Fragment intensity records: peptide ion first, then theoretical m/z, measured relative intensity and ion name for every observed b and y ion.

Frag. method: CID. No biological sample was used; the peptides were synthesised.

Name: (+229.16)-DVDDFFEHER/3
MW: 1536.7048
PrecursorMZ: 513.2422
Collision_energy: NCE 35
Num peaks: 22
175.119 7 y1
221.114 11 y3++
285.635 2 y4++
304.162 14 y2
345.197 4 b1
359.169 25 y5++
432.704 87 y6++
441.220 45 y3
444.266 4 b2
490.217 60 y7++
559.292 39 b3
570.263 61 y4
597.265 6 y9++
617.783 11 b8++
674.319 100 b4
682.304 17 b9++
717.331 39 y5
821.388 57 b5
864.400 2 y6
968.456 9 b6
979.427 1 y7
1097.499 7 b7

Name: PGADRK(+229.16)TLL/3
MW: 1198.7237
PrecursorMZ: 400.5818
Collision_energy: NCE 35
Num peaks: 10
132.102 1 y1
155.081 2 b2
341.146 2 b4
427.756 1 b6++
430.300 5 y5++
478.280 4 b7++
487.813 3 y6++
523.332 20 y7++
534.822 12 b8++
551.843 100 y8++

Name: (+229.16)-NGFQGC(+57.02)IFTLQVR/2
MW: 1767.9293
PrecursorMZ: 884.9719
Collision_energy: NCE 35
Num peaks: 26
274.187 2 y2
344.213 32 b1
382.227 2 y6++
401.235 25 b2
402.246 15 y3
515.330 12 y4
518.784 6 y8++
547.295 5 y9++
548.303 49 b3
616.378 25 y5
676.362 62 b4
713.369 4 y12++
733.383 21 b5
763.446 38 y6
893.414 51 b6
1006.498 63 b7
1036.561 20 y8
1093.582 100 y9
1153.566 33 b8
1221.641 64 y10
1254.614 30 b9
1367.698 24 b10
1368.709 31 y11
1425.731 54 y12
1495.756 26 b11
1594.825 38 b12

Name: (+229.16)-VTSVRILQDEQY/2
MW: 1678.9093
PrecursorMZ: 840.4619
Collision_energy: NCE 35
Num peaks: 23
310.140 1 y2
329.239 7 b1
430.286 3 b2
499.832 4 b7++
517.318 3 b3
563.861 9 b8++
616.387 3 b4
621.374 74 b9++
676.346 2 y11++
682.268 1 y5
685.896 33 b10++
749.925 100 b11++
772.488 4 b5
795.352 1 y6
885.572 3 b6
998.656 7 b7
1064.537 3 y8
1126.715 5 b8
1163.605 2 y9
1241.741 5 b9
1250.638 4 y10
1351.685 14 y11
1370.784 5 b10

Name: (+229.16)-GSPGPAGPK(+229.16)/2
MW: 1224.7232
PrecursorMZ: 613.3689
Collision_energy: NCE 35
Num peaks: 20
287.192 11 b1
301.197 3 y4++
349.724 4 y5++
374.224 57 b2
376.276 34 y1
378.234 4 y6++
426.761 16 y7++
470.277 6 y8++
471.276 4 b3
473.328 42 y2
528.298 33 b4
530.350 38 y3
601.387 15 y4
696.388 19 b6
698.440 25 y5
753.409 16 b7
755.461 13 y6
850.462 3 b8
852.514 100 y7
939.546 9 y8

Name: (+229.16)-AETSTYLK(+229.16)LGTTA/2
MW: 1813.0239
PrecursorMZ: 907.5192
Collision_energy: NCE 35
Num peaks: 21
301.207 6 b1
430.250 16 b2
531.298 8 b3
618.330 8 b4
676.895 100 b8++
692.898 2 y11++
719.377 29 b5
733.437 67 b9++
761.948 50 b10++
812.472 60 b11++
819.514 23 y6
862.995 35 b12++
882.441 12 b6
932.598 12 y7
995.525 18 b7
1095.661 9 y8
1196.709 9 y9
1283.741 8 y10
1352.783 4 b8
1384.788 11 y11
1513.831 5 y12

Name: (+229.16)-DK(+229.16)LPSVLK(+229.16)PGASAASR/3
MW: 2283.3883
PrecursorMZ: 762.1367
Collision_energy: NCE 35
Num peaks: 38
345.197 10 b1
351.731 3 b2++
404.225 1 y4
408.273 4 b3++
456.800 2 b4++
491.257 6 y5
500.316 8 b5++
537.317 11 y9++
549.850 10 b6++
562.294 2 y6
593.859 9 y10++
606.392 10 b7++
619.316 5 y7
643.393 6 y11++
686.909 2 y12++
702.455 10 b2
716.369 100 y8
735.435 33 y13++
785.021 78 b8++
791.978 5 y14++
815.539 19 b3
833.547 2 b9++
862.058 5 b10++
897.576 5 b11++
912.592 3 b4
941.092 6 b12++
970.607 23 y15++
976.611 6 b13++
999.624 3 b5
1012.130 9 b14++
1055.646 31 b15++
1073.626 10 y9
1098.692 7 b6
1186.711 6 y10
1211.776 7 b7
1285.779 1 y11
1372.811 1 y12
1469.864 8 y13

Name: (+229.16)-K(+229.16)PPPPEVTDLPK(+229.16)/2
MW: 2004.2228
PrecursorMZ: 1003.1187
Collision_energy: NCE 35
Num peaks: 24
376.276 12 y1
473.328 26 y2
552.845 1 b6++
564.329 1 y8++
586.413 37 y3
587.428 100 b1
612.855 13 y9++
661.382 5 y10++
684.481 5 b2
701.440 4 y4
710.416 37 b9++
766.958 2 b10++
802.487 3 y5
815.484 2 b11++
901.556 4 y6
1104.682 2 b6
1127.651 3 y8
1203.750 2 b7
1224.704 14 y9
1304.798 2 b8
1321.756 8 y10
1418.809 98 y11
1419.825 83 b9
1532.909 15 b10

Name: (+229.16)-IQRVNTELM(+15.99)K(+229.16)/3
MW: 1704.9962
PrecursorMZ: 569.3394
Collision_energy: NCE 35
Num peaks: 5
376.276 50 y1
523.311 50 y2
535.811 100 b7++
592.353 50 b8++
636.395 50 y3

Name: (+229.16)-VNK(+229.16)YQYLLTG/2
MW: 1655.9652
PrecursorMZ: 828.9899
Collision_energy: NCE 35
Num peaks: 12
329.239 1 b1
546.334 14 b5++
627.866 47 b6++
684.408 89 b7++
740.950 100 b8++
791.474 45 b9++
800.539 11 b3
963.603 2 b4
1091.661 3 b5
1254.725 2 b6
1328.741 2 y9
1367.809 2 b7

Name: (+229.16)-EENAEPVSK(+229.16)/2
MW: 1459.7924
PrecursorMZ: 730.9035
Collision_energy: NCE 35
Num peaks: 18
359.213 11 b1
376.276 10 y1
430.258 4 y6++
463.308 21 y2
487.279 1 y7++
488.255 17 b2
562.376 3 y3
602.298 16 b3
659.429 100 y4
673.335 22 b4
788.472 10 y5
802.378 76 b5
859.509 12 y6
899.431 2 b6
973.552 16 y7
998.499 12 b7
1085.531 6 b8
1102.594 10 y8

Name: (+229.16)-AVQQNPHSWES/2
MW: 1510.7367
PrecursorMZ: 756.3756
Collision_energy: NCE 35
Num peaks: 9
502.777 29 b7++
546.293 43 b8++
639.333 21 b9++
645.263 7 y5
656.393 14 b4
703.854 100 b10++
742.315 21 y6
770.436 43 b5
1004.547 14 b7

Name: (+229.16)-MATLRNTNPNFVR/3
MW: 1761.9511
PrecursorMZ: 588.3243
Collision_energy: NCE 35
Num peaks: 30
175.119 9 y1
274.187 5 y2
316.679 3 y5++
361.211 5 b1
373.701 1 y6++
401.744 17 b5++
421.256 6 y3
424.225 1 y7++
432.248 6 b2
458.765 6 b6++
481.246 2 y8++
509.289 4 b7++
533.295 13 b3
535.299 8 y4
559.297 7 y9++
566.311 57 b8++
614.837 4 b9++
615.839 9 y10++
632.352 47 y5
646.380 12 b4
666.363 6 y11++
671.859 76 b10++
701.881 26 y12++
745.393 100 b11++
746.394 35 y6
794.927 78 b12++
847.442 8 y7
961.485 14 y8
1017.571 2 b7
1131.614 3 b8